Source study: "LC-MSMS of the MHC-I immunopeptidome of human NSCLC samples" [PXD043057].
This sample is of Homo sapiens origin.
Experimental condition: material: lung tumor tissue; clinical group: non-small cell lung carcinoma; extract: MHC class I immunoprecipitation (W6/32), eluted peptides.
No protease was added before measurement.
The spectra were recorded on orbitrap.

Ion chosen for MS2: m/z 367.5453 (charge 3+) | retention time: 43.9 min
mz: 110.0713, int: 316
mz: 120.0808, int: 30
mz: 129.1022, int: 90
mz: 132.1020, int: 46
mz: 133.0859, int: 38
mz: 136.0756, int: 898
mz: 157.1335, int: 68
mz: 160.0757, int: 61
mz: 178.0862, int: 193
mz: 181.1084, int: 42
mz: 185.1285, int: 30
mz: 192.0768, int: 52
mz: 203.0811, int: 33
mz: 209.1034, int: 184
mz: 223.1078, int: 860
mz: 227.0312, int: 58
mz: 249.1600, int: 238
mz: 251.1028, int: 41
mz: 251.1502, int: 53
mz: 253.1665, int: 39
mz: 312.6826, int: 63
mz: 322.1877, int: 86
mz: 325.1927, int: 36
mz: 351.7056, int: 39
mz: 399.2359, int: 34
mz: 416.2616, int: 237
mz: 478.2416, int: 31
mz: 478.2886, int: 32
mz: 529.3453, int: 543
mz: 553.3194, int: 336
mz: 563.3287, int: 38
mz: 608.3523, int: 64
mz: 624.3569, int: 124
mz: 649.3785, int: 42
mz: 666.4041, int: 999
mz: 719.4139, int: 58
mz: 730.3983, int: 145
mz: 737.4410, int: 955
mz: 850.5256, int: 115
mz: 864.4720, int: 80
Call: SYIAHLRQI 65%; or SYIAHLRQL 20%; or SYLAIHQRI 10%
Neutral mass: 1099.614 Da
Peak annotations for the leading candidate: 666.40 = y5 | 737.44 = y6 | 136.08 = Imm-Y | 223.11 = a2 | 529.35 = y4 | 110.07 = Imm-H | 416.26 = y3 | 209.10 = int AH | 850.53 = y7 | 322.19 = int IAH | 157.13 = int IA-CO | 251.15 = int HL | 132.10 = y1 | 649.38 = y5-NH3 | 181.11 = int AH-CO | 251.10 = b2 | 325.19 = y5-NH3++ | 399.24 = y3-NH3 | 478.29 = int AHLR | 185.13 = int IA